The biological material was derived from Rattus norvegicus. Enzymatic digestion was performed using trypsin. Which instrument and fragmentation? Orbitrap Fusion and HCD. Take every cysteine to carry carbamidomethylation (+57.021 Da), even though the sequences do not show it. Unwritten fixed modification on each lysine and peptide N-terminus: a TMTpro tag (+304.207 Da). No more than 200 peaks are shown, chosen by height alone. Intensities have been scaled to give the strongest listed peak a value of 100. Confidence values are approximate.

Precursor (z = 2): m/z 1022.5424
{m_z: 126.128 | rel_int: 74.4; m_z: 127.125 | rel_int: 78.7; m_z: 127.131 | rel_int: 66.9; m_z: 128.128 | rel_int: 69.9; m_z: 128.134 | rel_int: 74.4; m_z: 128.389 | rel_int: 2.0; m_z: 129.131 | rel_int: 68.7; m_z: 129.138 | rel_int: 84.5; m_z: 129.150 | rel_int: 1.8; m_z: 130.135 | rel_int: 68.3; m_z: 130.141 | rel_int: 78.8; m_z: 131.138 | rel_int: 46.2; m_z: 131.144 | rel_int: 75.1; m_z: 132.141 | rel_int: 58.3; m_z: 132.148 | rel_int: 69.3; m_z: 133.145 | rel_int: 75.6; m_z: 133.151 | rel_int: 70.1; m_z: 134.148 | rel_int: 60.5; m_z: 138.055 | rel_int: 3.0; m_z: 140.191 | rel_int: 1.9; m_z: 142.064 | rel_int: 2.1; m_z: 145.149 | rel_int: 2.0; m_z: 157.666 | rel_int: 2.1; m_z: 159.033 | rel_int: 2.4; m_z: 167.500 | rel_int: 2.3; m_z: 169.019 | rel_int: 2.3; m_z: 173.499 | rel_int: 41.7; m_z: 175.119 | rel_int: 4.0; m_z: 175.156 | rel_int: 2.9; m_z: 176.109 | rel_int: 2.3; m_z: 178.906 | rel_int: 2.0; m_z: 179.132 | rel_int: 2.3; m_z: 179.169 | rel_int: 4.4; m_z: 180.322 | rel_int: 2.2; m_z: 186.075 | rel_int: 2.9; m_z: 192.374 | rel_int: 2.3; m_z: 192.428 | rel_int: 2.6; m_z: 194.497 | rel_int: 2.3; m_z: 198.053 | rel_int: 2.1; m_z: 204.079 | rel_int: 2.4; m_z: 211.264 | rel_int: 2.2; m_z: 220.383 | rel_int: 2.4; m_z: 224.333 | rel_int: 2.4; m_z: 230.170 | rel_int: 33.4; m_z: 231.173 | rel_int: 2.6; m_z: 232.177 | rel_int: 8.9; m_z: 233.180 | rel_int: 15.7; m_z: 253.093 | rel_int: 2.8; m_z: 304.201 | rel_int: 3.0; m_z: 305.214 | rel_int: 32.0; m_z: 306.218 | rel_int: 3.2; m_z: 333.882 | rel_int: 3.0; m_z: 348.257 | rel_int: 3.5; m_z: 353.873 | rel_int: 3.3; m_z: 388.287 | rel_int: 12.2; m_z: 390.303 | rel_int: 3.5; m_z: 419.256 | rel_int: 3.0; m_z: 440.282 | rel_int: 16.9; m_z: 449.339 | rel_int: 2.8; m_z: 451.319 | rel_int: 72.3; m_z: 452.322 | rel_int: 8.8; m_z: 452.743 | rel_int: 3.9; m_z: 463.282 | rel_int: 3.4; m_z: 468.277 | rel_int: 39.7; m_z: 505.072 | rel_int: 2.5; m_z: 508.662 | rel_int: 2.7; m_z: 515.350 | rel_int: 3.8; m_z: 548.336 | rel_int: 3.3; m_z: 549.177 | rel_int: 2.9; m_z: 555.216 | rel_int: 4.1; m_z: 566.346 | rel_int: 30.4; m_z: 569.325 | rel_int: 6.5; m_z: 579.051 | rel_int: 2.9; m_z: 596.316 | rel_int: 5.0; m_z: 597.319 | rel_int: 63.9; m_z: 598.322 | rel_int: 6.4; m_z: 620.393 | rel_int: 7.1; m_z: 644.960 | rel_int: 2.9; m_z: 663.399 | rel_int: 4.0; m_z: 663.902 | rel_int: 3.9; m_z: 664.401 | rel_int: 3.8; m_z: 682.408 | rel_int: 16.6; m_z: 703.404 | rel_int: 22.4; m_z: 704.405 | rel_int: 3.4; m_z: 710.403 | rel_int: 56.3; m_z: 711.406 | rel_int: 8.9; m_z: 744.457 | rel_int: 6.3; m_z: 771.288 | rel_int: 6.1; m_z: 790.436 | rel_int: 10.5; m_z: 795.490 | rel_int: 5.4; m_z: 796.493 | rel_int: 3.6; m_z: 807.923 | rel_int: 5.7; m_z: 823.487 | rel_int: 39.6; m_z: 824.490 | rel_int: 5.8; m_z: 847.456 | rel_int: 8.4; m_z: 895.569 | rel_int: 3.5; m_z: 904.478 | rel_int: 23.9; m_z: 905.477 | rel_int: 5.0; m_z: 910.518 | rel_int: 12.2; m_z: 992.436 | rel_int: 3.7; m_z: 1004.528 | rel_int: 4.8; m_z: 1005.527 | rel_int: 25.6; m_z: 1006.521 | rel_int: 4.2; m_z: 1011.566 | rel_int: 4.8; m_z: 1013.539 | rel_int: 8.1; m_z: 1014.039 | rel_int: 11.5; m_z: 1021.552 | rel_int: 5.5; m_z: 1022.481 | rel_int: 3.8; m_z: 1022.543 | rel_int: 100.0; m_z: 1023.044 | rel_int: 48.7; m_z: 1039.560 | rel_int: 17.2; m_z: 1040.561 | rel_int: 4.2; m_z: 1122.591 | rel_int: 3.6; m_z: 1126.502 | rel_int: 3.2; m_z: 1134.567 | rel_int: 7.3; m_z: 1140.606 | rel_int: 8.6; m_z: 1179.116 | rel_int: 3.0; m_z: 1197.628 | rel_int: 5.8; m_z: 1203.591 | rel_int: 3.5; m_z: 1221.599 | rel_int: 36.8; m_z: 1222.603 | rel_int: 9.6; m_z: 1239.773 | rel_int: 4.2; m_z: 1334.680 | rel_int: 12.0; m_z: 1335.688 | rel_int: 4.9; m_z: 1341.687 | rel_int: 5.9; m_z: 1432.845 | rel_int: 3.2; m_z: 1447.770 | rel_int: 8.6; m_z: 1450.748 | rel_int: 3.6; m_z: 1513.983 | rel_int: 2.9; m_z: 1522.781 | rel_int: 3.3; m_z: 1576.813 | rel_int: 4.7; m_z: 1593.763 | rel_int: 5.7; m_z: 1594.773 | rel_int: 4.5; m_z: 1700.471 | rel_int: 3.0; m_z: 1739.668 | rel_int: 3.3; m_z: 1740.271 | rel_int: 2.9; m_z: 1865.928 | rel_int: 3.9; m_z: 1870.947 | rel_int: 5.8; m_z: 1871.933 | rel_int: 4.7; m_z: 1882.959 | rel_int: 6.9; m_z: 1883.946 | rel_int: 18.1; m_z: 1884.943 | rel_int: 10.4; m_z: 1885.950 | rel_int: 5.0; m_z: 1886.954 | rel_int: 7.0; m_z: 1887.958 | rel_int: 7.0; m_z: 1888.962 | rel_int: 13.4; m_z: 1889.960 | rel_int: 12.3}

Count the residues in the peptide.
It has 13 residues.

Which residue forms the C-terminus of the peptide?
Lysine, i.e. K.

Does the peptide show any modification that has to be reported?
No modifications to list.

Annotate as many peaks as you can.
451.319 = y1+ +K; 566.346 = y2+ +D; 703.404 = y3+ +H; 790.436 = y4+ +S; 847.456 = y5+ +G; 904.478 = y6+ +G; 452.743 = y6++; 1005.527 = y7+ +T; 1134.567 = y8+ +E; 1221.599 = y9+ +S; 1334.680 = y10+ +I; 1447.770 = y11+ +L; 1576.813 = y12+ +E; 468.277 = b1+ +Y; 597.319 = b2+ +E; 710.403 = b3+ +L; 823.487 = b4+ +I; 910.518 = b5+ +S; 1039.560 = b6+ +E; 1140.606 = b7+ +T; 1197.628 = b8+ +G; 1341.687 = b10+ +GS; 1593.763 = b12+ +HD; 548.336 = y2-H2O+; 1203.591 = y9-H2O+; 1122.591 = b7-H2O+; 440.282 = a1+; 569.325 = a2+; 682.408 = a3+; 795.490 = a4+; 1011.566 = a6+; 1013.539 = precursor-H2O++; 1014.039 = precursor-NH3++; 1022.543 = precursor++; 253.093 = int. HD; 305.214 = whole tag; 126.128 = reporter ion; 127.125 = reporter ion; 127.131 = reporter ion; 128.128 = reporter ion; 128.134 = reporter ion; 129.131 = reporter ion; 129.138 = reporter ion; 130.135 = reporter ion; 130.141 = reporter ion; 131.138 = reporter ion; 131.144 = reporter ion; 132.141 = reporter ion; 132.148 = reporter ion; 133.145 = reporter ion; 133.151 = reporter ion; 134.148 = reporter ion; 306.218 = whole tag iso1; 452.322 = y1+ iso1; 598.322 = b2+ iso1; 704.405 = y3+ iso1; 711.406 = b3+ iso1; 796.493 = a4+ iso1; 824.490 = b4+ iso1; 905.477 = y6+ iso1; 1023.044 = precursor++ iso1; 1040.561 = b6+ iso1; 1222.603 = y9+ iso1; 1335.688 = y10+ iso1; 1594.773 = b12+ iso1

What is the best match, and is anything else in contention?
1. YELISETGGSHDK [firm]